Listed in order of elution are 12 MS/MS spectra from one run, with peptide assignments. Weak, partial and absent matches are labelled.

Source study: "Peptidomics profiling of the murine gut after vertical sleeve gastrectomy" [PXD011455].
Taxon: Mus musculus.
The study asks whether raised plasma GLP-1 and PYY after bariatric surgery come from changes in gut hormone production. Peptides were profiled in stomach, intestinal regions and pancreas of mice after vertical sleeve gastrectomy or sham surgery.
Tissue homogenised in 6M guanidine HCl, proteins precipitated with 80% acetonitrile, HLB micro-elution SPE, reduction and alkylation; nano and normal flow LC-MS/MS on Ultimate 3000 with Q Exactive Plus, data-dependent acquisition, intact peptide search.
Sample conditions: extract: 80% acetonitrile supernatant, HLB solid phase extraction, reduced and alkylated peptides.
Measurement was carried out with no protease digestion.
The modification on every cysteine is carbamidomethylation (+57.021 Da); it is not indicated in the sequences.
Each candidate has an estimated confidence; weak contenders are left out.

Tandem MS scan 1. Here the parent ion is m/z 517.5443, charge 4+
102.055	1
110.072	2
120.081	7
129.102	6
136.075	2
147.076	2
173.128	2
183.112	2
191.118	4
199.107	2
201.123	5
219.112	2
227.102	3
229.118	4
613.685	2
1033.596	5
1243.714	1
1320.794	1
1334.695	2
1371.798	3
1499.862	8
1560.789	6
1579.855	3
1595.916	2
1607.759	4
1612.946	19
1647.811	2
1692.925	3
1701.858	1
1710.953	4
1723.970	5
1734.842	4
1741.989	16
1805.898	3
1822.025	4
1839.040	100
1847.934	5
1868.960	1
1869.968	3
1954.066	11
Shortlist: {"IDPEIQKIRTAEREQIK": 0.90}
Calculated monoisotopic mass: 2066.1484 Da
Peak identities:
- y10, 1243.714
- y11, 1371.798
- y12, 1499.862
- y13, 1612.946
- y14, 1741.989
- y15, 1839.040
- y15+++, 613.685
- y16, 1954.066
- b2, 229.118
- y1-H2O, 129.102
- y13-NH3, 1595.916
- y14-H2O, 1723.970
- y15-NH3, 1822.025
- a2, 201.123
- int. PE-CO, 199.107
- int. PE, 227.102
- imm. E, 102.055

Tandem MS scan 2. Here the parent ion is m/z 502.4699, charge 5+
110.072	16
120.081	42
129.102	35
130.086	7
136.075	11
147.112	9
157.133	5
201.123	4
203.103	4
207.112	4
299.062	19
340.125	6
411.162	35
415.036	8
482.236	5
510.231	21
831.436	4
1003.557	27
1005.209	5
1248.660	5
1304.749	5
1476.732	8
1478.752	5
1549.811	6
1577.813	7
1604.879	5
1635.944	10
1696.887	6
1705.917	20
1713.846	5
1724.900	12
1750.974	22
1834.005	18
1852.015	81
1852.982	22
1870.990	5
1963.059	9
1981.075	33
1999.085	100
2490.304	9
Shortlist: {"HSDAVFTDNYTRLRKQMAVKK": 0.90}
Calculated monoisotopic mass: 2507.3067 Da
Peak identities:
- y1, 147.112
- y13, 1635.944
- y14, 1750.974
- y15, 1852.015
- y16, 1999.085
- b3, 340.125
- b4, 411.162
- b5, 510.231
- y1-H2O, 129.102
- y1-NH3, 130.086
- y15-H2O, 1834.005
- y16-H2O, 1981.075
- a5, 482.236
- imm. H, 110.072
- imm. F, 120.081
- imm. Y, 136.075

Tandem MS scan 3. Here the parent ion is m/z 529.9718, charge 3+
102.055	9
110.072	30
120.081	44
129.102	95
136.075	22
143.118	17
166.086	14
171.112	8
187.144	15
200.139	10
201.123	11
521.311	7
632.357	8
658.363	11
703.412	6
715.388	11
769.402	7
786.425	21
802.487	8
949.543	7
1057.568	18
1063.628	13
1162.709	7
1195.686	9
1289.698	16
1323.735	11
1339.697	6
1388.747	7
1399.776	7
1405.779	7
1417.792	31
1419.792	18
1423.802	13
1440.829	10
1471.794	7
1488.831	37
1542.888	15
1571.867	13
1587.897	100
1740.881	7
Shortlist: {"VAKKFLDAGHKLNF": 0.99}
Calculated monoisotopic mass: 1586.8933 Da
Peak identities:
- y1, 166.086
- y4, 521.311
- y5, 658.363
- y6, 715.388
- y7, 786.425
- y11, 1289.698
- y12, 1417.792
- y13, 1488.831
- b2, 171.112
- b7, 802.487
- b11, 1195.686
- y7-NH3, 769.402
- y12-H2O, 1399.776
- y13-NH3, 1471.794
- a2, 143.118
- p, 1587.897
- int. AK, 200.139
- imm. H, 110.072
- imm. F, 120.081

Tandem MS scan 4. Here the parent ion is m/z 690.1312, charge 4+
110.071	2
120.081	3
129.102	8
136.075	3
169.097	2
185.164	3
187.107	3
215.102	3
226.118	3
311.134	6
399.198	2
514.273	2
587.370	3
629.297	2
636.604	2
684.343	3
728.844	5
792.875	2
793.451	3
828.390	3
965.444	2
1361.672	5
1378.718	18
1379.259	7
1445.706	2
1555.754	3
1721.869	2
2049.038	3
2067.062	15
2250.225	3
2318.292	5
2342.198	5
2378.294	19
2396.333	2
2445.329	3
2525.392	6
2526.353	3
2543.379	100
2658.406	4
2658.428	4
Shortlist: {"VDPQIQKVKSQEREQIKSLNDKF": 0.60}
Peak identities:
- y14, 1721.869
- y19, 2318.292
- y21, 2543.379
- y21++++, 636.604
- y22, 2658.428
- b2, 215.102
- y21-H2O, 2525.392
- y21-NH3, 2526.353
- a2, 187.107
- int. PQ, 226.118
- imm. F, 120.081

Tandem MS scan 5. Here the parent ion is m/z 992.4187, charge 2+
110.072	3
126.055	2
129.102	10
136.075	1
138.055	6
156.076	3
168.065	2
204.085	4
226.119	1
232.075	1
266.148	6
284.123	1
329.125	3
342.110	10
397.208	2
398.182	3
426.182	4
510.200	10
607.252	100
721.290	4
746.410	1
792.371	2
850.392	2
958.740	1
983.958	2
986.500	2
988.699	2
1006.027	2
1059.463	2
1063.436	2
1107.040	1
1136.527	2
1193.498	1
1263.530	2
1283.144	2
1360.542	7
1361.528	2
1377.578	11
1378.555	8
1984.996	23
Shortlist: {"EATLEKCCAEANPPACY": 0.90}
Calculated monoisotopic mass: 1982.8172 Da
Peak identities:
- y2, 342.110
- y4, 510.200
- y5, 607.252
- y6, 721.290
- b11, 1263.530
- b12, 1377.578
- b3-H2O, 284.123
- b4-H2O, 397.208
- b12-NH3, 1360.542
- int. CA, 232.075
- int. PPA, 266.148
- int. PAC, 329.125
- int. PPAC, 426.182
- imm. Y, 136.075

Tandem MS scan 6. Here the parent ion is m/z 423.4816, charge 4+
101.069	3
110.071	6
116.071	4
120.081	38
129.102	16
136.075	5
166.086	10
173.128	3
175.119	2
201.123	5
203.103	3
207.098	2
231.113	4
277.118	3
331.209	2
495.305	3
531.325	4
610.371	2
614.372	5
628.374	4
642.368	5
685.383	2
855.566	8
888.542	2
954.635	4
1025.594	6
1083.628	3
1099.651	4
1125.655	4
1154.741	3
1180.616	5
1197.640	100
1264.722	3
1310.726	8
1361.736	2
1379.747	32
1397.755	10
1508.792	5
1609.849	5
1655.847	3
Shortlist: {"TLRRTFLHGDLSQF": 0.90}
Calculated monoisotopic mass: 1689.8951 Da
Peak identities:
- y1, 166.086
- b7, 888.542
- b8, 1025.594
- b10, 1197.640
- b11, 1310.726
- b12, 1397.755
- y2-NH3, 277.118
- b5-H2O, 610.371
- b10-NH3, 1180.616
- b12-H2O, 1379.747
- b13-NH3, 1508.792
- int. LS-CO, 173.128
- int. LS, 201.123
- imm. Q, 101.069
- imm. H, 110.071
- imm. F, 120.081

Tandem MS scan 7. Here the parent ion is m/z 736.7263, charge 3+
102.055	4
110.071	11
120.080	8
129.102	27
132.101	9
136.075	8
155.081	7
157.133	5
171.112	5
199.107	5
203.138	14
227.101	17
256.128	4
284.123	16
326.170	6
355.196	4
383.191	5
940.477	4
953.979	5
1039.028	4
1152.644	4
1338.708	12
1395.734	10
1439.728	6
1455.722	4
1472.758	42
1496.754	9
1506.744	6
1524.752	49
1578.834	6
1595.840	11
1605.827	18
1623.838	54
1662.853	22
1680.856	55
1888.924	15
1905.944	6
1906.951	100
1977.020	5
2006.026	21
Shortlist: {"ALKEARVAQGQGEGEVGPEVAL": 0.90}
Calculated monoisotopic mass: 2207.1546 Da
Peak identities:
- y1, 132.101
- y2, 203.138
- b11, 1152.644
- b13, 1338.708
- b14, 1395.734
- b16, 1623.838
- b17, 1680.856
- b19, 1906.951
- b19++, 953.979
- b20, 2006.026
- b21++, 1039.028
- b16-H2O, 1605.827
- b17-H2O, 1662.853
- a2, 157.133
- a16, 1595.840
- int. GP, 155.081
- int. VA, 171.112
- int. PE-CO, 199.107
- int. PE, 227.101
- int. GPE, 284.123
- int. PEV, 326.170
- int. EVGP, 383.191
- imm. E, 102.055

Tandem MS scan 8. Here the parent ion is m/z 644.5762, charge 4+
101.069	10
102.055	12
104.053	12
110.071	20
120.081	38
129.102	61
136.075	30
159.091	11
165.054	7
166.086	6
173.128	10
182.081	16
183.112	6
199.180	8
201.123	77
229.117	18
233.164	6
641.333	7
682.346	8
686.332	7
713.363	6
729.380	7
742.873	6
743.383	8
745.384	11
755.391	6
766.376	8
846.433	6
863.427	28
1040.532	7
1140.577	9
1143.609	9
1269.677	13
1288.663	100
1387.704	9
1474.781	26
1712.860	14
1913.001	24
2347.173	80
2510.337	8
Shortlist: {"DLDTMVKEQKGKGPGGAPPKDLMY": 0.60}
Peak identities:
- y1, 182.081
- y6, 766.376
- y7, 863.427
- y14, 1387.704
- y22, 2347.173
- b2, 229.117
- b17, 1712.860
- b14-H2O++, 755.391
- a2, 201.123
- imm. E, 102.055
- imm. M, 104.053
- imm. Y, 136.075

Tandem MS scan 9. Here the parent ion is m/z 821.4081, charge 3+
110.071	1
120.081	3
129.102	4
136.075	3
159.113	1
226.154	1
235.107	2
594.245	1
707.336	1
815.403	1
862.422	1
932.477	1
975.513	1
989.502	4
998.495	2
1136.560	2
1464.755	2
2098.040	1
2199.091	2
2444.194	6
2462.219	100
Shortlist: {"SVNPTRVEDLNTFGPKIAGMCR": 0.90}
Calculated monoisotopic mass: 2461.2206 Da
Peak identities:
- y5, 594.245
- y6, 707.336
- y8, 932.477
- y9, 989.502
- y10, 1136.560
- y13, 1464.755
- b9, 998.495
- a2, 159.113
- p-H2O+++, 815.403
- p, 2462.219
- imm. F, 120.081

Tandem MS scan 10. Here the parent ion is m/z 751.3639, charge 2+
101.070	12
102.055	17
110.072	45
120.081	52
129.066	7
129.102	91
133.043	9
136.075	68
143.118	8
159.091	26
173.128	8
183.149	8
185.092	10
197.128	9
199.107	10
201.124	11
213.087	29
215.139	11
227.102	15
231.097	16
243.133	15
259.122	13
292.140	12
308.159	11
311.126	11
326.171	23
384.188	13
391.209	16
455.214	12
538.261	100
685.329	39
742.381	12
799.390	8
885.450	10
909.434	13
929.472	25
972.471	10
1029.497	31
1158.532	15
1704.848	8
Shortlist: {"ETIEGSSLFPGHVE": 0.99}
Calculated monoisotopic mass: 1500.7096 Da
Peak identities:
- y3, 384.188
- y5, 538.261
- y6, 685.329
- y8, 885.450
- y9, 972.471
- y10, 1029.497
- y11, 1158.532
- b2, 231.097
- b2-H2O, 213.087
- b3-H2O, 326.171
- b4-H2O, 455.214
- b8-H2O, 799.390
- a1, 102.055
- int. SL-CO, 173.128
- int. TI-H2O, 197.128
- int. SL, 201.124
- int. TI, 215.139
- int. IE, 243.133
- int. PGH, 292.140
- int. PGHV, 391.209
- imm. H, 110.072
- imm. F, 120.081

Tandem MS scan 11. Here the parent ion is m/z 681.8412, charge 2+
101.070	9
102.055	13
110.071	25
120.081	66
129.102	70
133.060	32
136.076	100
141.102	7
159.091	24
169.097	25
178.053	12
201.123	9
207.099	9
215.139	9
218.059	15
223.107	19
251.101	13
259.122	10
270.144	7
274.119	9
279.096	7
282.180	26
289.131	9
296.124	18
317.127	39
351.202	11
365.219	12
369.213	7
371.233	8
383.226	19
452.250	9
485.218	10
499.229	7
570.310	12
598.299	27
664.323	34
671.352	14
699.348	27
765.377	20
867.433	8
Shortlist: {"CGVPAITPALSYN": 0.99}
Calculated monoisotopic mass: 1361.6649 Da
Peak identities:
- y1, 133.060
- y2, 296.124
- y6, 664.323
- y7, 765.377
- b2, 218.059
- b3, 317.127
- b5, 485.218
- b6, 598.299
- b7, 699.348
- b9, 867.433
- y2-NH3, 279.096
- a3, 289.131
- a7, 671.352
- int. PA-CO, 141.102
- int. PA, 169.097
- int. LS, 201.123
- int. IT, 215.139
- int. SY-CO, 223.107
- int. SY, 251.101
- int. TPA, 270.144
- int. PAI, 282.180
- int. PALS, 369.213
- int. PAIT, 383.226
- imm. Y, 136.076

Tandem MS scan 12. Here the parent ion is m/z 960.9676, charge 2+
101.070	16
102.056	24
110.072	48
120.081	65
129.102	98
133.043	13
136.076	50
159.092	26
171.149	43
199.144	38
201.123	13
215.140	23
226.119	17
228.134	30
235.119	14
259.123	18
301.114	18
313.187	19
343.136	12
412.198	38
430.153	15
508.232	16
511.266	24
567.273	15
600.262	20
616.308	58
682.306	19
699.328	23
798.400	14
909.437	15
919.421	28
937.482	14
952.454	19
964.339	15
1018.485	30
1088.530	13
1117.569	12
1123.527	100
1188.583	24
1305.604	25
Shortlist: {"VVNGEEAVPHSWPWQVS": 0.90}
Calculated monoisotopic mass: 1919.9166 Da
Peak identities:
- y5, 616.308
- y9, 1123.527
- b2, 199.144
- b3, 313.187
- b7, 699.328
- b8, 798.400
- b7-NH3, 682.306
- a2, 171.149
- p-NH3++, 952.454
- int. NGE, 301.114
- int. PWQ, 412.198
- int. NGEE, 430.153
- int. PHSW, 508.232
- int. PWQV, 511.266
- imm. Q, 101.070
- imm. E, 102.056
- imm. H, 110.072
- imm. W, 159.092